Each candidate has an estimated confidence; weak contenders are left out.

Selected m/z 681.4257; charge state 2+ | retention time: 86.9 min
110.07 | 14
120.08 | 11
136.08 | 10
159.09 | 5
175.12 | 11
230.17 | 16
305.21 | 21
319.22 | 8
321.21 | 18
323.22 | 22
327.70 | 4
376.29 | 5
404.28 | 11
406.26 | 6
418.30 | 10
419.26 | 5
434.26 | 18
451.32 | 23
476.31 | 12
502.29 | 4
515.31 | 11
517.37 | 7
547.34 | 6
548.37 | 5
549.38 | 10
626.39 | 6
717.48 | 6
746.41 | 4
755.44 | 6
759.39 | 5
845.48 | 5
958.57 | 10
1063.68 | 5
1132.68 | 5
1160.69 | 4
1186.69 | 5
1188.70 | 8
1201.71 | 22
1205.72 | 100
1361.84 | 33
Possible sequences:
1) [TMTpro]-VLVTLAAQSR [high]
Modified residues: a TMTpro tag on the N-terminus | Chemical formula: C54[13C]7H109N15[15N]2O17 | Precursor error: +0.4 ppm | Matched intensity: 23% | Bonds covered: 5 of 9 | Protein: FAST kinase domain-containing protein 4 (Tbrg4, Q91YM4) | Measured neutral mass: 1360.837 Da
Fragment annotation:
175.12,y1
305.21,intact tag
376.29,a1
404.28,b1
517.37,b2
717.48,b4
746.41,y7
845.48,y8
958.57,y9
1361.84,precursor

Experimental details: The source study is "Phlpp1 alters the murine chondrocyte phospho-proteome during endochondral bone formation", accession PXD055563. The material is from Mus musculus. Conditions of this sample: material: chondrocytes; extract: total protein (unenriched); fraction: 10. The peptides come from proteins digested with trypsin. Spectra were acquired on Orbitrap Fusion Lumos.